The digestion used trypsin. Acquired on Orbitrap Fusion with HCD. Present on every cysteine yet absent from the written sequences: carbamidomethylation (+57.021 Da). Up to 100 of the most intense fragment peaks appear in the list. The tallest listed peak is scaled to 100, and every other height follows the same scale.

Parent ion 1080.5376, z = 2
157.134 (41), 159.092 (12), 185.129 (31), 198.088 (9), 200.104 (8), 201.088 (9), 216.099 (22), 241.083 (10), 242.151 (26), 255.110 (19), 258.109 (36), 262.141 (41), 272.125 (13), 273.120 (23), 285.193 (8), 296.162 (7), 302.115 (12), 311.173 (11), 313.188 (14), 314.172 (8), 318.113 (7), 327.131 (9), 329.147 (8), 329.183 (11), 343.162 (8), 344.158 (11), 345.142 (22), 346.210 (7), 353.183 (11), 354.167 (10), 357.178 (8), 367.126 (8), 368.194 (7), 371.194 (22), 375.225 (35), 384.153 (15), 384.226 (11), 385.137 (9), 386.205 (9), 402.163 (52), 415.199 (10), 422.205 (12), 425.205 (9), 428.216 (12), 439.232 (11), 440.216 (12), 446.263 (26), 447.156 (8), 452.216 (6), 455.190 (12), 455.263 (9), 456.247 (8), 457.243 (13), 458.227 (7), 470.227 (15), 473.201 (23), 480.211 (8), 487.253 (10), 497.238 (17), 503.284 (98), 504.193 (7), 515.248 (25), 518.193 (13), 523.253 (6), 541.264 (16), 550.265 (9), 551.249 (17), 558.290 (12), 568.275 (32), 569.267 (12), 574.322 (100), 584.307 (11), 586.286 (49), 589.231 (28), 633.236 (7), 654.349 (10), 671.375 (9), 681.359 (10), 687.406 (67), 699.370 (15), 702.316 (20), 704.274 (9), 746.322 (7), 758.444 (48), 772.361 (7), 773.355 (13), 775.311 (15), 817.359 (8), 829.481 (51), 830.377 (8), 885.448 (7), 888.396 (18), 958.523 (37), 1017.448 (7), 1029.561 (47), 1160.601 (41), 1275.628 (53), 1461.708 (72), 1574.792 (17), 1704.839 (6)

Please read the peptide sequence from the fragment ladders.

For precursor m/z 1080.5376 and charge 2+: neutral mass 2159.061 Da.

y ions read from the C-terminal end; the starting point is water plus a proton (19.018):
y2 262.141: +243.123 = a gap that may be D + K, or R + S (this step gives no order)
y3 375.225: +113.084 = L/I
y4 446.263: +71.038 = A
y5 503.284: +57.021 = G
y6 574.322: +71.038 = A
y7 687.406: +113.084 = L/I
y8 758.444: +71.038 = A
y9 829.481: +71.037 = A
y10 958.523: +129.042 = E
y11 1029.561: +71.038 = A
y12 1160.601: +131.040 = M
y13 1275.628: +115.027 = D
y14 1461.708: +186.080 = W
y15 1574.792: +113.084 = L/I
What is left from the last y ion to MH+: 585.28 = a gap (residues unknown)

b series, reading in from the N-terminus, initial value a proton (1.007):
b2 185.129: +184.122 = a gap that may be A + L/I (this step gives no order)
b3 242.151: +57.022 = G
b4 329.183: +87.032 = S
b5 457.243: +128.060 = Q
b6 586.286: +129.043 = E
b7 699.370: +113.084 = L/I
b8 885.448: +186.078 = W

These singly charged ions give only part of the sequence: <gap 184.122>GSQELWDMAEAALAGAL<gap 243.123>. Any L could be I.

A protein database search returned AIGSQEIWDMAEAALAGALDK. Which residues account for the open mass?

184.122 Da is AI, whose residues add up to 184.121.
243.123 Da is DK, whose residues add up to 243.122.
Whole peptide: calculated 2159.057 Da, measured 2159.061.

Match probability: 0.99
Ion assignments: 157.134 [a(2)], 159.092 [imm W], 185.129 [b(2)], 198.088 [internal SQ-H2O], 200.104 [internal AGA], 201.088 [internal AE], 216.099 [internal SQ], 242.151 [b(3)], 255.110 [internal GSQ-H2O], 258.109 [internal QE], 262.141 [y(2)], 272.125 [internal AEA], 273.120 [internal GSQ], 302.115 [internal WD], 311.173 [b(4)-H2O], 313.188 [internal ALAG], 318.113 [internal DMA], 327.131 [internal SQE-H2O], 329.183 [b(4)], 343.162 [internal AEAA], 345.142 [internal SQE], 353.183 [internal QEI-H2O], 357.178 [internal GALD], 371.194 [internal QEI], 375.225 [y(3)], 386.205 [internal IGSQ], 402.163 [internal GSQE], 415.199 [internal IWD], 439.232 [b(5)-H2O], 440.216 [b(5)-NH3], 446.263 [y(4)], 447.156 [internal DMAE], 457.243 [b(5)], 458.227 [internal SQEI], 503.284 [y(5)], 504.193 [internal WDMA], 558.290 [a(6)], 568.275 [b(6)-H2O], 574.322 [y(6)], 586.286 [b(6)], 671.375 [a(7)], 681.359 [b(7)-H2O], 687.406 [y(7)], 699.370 [b(7)], 758.444 [y(8)], 829.481 [y(9)], 885.448 [b(8)], 958.523 [y(10)], 1029.561 [y(11)], 1160.601 [y(12)], 1275.628 [y(13)], 1461.708 [y(14)], 1574.792 [y(15)]